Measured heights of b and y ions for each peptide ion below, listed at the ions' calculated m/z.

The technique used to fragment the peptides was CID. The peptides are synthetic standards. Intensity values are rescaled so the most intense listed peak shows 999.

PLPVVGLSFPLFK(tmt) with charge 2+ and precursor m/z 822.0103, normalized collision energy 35
308.197; 20 b3+
376.276; 400 y1+
407.265; 70 b4+
506.334; 150 b5+
523.344; 60 y2+
540.836; 20 y7++
563.355; 120 b6+
569.347; 80 y8++
618.881; 60 y9++
636.428; 80 y3+
668.416; 60 y10++
676.439; 260 b7+
716.942; 999 y11++
733.481; 979 y4+
763.471; 170 b8+
773.484; 100 y12++
880.549; 420 y5+
910.540; 150 b9+
967.581; 420 y6+
1007.592; 40 b10+
1080.666; 90 y7+
1120.677; 20 b11+
1137.687; 330 y8+
1236.755; 70 y9+
1267.745; 130 b12+
1432.877; 20 y11+

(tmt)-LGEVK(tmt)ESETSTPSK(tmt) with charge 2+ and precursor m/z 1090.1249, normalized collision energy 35
343.254; 62 b1+
376.276; 299 y1+
400.276; 51 b2+
463.308; 51 y2+
529.318; 309 b3+
560.361; 999 y3+
628.387; 124 b4+
661.408; 258 y4+
665.885; 10 b8++
716.408; 72 b9++
748.440; 278 y5+
759.924; 144 b10++
776.435; 155 y10++
810.448; 124 b11++
825.969; 391 y11++
849.488; 587 y6+
858.975; 51 b12++
890.491; 113 y12++
902.491; 113 b13++
919.001; 474 y13++
978.531; 206 y7+
985.645; 443 b5+
1065.562; 474 y8+
1114.687; 525 b6+
1194.605; 247 y9+
1201.719; 113 b7+
1330.762; 546 b8+
1431.810; 216 b9+
1518.842; 196 b10+
1551.863; 185 y10+
1619.889; 494 b11+
1650.931; 134 y11+
1803.974; 103 b13+
1836.995; 134 y13+

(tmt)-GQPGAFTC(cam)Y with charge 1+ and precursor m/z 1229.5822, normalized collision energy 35
415.250; 310 b2+
443.159; 20 y3+
512.303; 30 b3+
569.324; 130 b4+
590.228; 20 y4+
640.362; 370 b5+
787.430; 490 b6+
815.339; 999 y7+
888.478; 310 b7+
943.398; 30 y8+
1048.508; 380 b8+

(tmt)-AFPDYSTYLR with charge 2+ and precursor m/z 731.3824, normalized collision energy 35
301.207; 190 b1+
448.276; 250 b2+
451.266; 10 y3+
507.748; 10 y8++
552.314; 20 y4+
639.346; 30 y5+
660.355; 889 b4+
802.409; 999 y6+
823.419; 60 b5+
910.451; 40 b6+
917.436; 40 y7+
1011.498; 80 b7+
1014.489; 440 y8+
1161.557; 180 y9+
1174.562; 80 b8+
1287.646; 70 b9+

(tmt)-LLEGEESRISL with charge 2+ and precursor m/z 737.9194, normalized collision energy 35
219.134; 10 y2+
343.254; 370 b1+
445.733; 10 y8++
456.338; 230 b2+
488.319; 30 y4+
566.796; 30 y10++
572.314; 599 b8++
575.351; 699 y5+
585.381; 500 b3+
628.856; 170 b9++
642.402; 110 b4+
672.372; 999 b10++
704.394; 220 y6+
771.445; 380 b5+
833.436; 30 y7+
890.458; 480 y8+
900.488; 719 b6+
987.520; 70 b7+
1019.500; 250 y9+
1132.584; 350 y10+
1143.621; 10 b8+

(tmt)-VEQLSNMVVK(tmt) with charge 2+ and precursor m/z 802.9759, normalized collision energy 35
329.239; 370 b1+
376.276; 899 y1+
458.281; 679 b2+
475.344; 859 y2+
574.413; 480 y3+
586.340; 719 b3+
699.424; 649 b4+
705.453; 330 y4+
786.456; 260 b5+
819.496; 310 y5+
900.499; 380 b6+
906.528; 959 y6+
1019.612; 539 y7+
1031.539; 589 b7+
1130.608; 999 b8+
1147.671; 559 y8+
1229.676; 849 b9+
1276.713; 679 y9+

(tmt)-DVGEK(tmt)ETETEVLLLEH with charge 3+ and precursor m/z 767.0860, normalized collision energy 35
285.119; 36 y2+
345.197; 48 b1+
398.203; 48 y3+
444.266; 24 b2+
477.269; 12 y8++
494.297; 24 b5++
511.287; 48 y4+
558.819; 83 b6++
609.343; 24 b7++
624.372; 24 y5+
630.330; 36 b4+
673.864; 83 b8++
723.440; 24 y6+
724.388; 83 b9++
788.909; 416 b10++
835.464; 24 y12++
838.443; 523 b11++
894.985; 999 b12++
928.496; 24 y14++
951.527; 820 b13++
978.030; 48 y15++
1008.069; 202 b14++
1072.591; 880 b15++